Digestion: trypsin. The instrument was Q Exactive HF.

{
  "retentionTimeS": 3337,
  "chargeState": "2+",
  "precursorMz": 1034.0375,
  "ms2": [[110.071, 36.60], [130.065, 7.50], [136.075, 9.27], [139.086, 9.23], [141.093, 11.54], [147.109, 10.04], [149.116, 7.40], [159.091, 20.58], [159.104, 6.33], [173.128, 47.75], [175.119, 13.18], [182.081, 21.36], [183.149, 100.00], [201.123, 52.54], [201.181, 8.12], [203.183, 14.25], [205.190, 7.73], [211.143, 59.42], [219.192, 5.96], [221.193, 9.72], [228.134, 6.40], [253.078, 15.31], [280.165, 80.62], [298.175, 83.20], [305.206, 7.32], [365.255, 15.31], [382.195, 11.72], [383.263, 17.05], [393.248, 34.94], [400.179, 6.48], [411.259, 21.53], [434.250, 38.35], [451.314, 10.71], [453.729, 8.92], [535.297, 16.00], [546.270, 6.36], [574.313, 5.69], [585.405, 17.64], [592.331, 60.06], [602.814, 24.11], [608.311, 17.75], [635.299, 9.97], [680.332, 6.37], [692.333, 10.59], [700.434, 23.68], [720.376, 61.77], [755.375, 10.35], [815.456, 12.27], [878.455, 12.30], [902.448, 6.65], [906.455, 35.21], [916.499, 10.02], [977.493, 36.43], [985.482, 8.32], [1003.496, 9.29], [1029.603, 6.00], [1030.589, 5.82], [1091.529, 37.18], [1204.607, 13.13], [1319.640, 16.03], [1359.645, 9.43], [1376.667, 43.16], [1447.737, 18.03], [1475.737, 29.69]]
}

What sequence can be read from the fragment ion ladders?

Charge 2+ and m/z 1034.0375 put the neutral mass of the precursor at 2066.060 Da.

b ladder, read from the N-terminal end, beginning with a proton (1.007):
b1 434.250: +433.243 = E with the terminal +304.21
b2 535.297: +101.047 = T
b3 592.331: +57.034 = G
b4 720.376: +128.045 = Q
b5 906.455: +186.079 = W
b6 977.493: +71.038 = A
b7 1091.529: +114.036 = N
b8 1204.607: +113.078 = L/I
b9 1319.640: +115.033 = D
b10 1376.667: +57.027 = G
b11 1475.737: +99.070 = V
Final b -> MH+ less water: 573.32 = a stretch of undetermined residues

So far the sequence reads (itraq8)-ETGQWANLDGV[573.32], with masses in place of the unread parts. Each L may be isoleucine.

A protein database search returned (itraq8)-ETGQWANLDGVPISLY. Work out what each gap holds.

PISLY accounts for the 573.32 gap (calc. 573.316).
The peptide's calculated mass is 2066.063 Da.

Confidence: 0.99
Fragment matches:
* 136.075 = imm Y
* 159.091 = imm W
* 182.081 = y1+
* 280.165 = int. PIS-H2O
* 298.175 = int. PIS
* 382.195 = y3+
* 400.179 = int. NLDG
* 411.259 = int. PISL
* 434.250 = b1+
* 535.297 = b2+
* 574.313 = b3-H2O+
* 592.331 = b3+
* 720.376 = b4+
* 878.455 = a5+
* 906.455 = b5+
* 977.493 = b6+
* 1091.529 = b7+
* 1204.607 = b8+
* 1319.640 = b9+
* 1359.645 = b10-NH3+
* 1376.667 = b10+
* 1447.737 = a11+
* 1475.737 = b11+